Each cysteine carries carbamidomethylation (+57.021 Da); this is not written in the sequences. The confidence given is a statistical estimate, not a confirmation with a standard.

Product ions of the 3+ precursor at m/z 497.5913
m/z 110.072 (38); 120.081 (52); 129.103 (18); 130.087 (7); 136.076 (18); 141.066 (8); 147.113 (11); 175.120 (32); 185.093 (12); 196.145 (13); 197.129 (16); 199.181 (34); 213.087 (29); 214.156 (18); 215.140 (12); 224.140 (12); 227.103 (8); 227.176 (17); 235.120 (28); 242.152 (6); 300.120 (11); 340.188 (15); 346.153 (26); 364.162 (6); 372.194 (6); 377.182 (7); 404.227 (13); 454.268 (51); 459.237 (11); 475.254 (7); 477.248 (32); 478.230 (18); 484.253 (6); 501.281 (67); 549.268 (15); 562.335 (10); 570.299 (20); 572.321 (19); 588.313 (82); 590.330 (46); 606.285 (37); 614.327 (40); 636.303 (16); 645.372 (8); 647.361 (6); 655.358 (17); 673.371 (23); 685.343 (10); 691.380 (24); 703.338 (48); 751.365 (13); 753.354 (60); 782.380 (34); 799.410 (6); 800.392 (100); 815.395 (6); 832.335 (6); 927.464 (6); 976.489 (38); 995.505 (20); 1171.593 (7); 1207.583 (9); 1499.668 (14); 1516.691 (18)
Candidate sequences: {"HPELITPDSPTQR": "secure, 99%"}
Mods: none
Chemical formula: C64H103N19O22
Monoisotopic mass: 1489.7525 Da
Mass error: -0.3 ppm
Bonds covered: 10 of 12
From protein: DNA ligase (ligA, A0A4Q2EBU4)
Protein positions: 49-61
Taxon: Enterobacter cloacae
Precursor neutral mass: 1489.752 Da
Assigned peaks: H immonium (110.072), y1 (175.120), internal SP (185.093), internal IT-H2O (197.129), internal LI-CO (199.181), internal PD (213.087), internal IT (215.140), internal PE (227.103), internal LI (227.176), b2 (235.120), internal PDS (300.120), internal PEL (340.188), b3-H2O (346.153), b3 (364.162), y3 (404.227), b4-H2O (459.237), b4 (477.248), y4-NH3 (484.253), y4 (501.281), a5 (562.335), y5-H2O (570.299), b5-H2O (572.321), y5 (588.313), b5 (590.330), b6-H2O (673.371), b6 (691.380), y6 (703.338), y7-H2O (782.380), y7 (800.392)

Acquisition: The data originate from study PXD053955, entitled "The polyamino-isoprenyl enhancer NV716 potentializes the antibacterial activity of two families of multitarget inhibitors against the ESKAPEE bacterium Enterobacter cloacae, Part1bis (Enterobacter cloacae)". Sample source (organism): Enterobacter cloacae. Experimental condition: strain: ATCC 23355; material: cell lysate; extract: streptavidin enrichment of click-labelled proteins. Digestion protease: trypsin. The measurements were made on Q Exactive Plus. These are deconvoluted peaks, so an ion of higher charge, the precursor included, can appear at its 1+ m/z.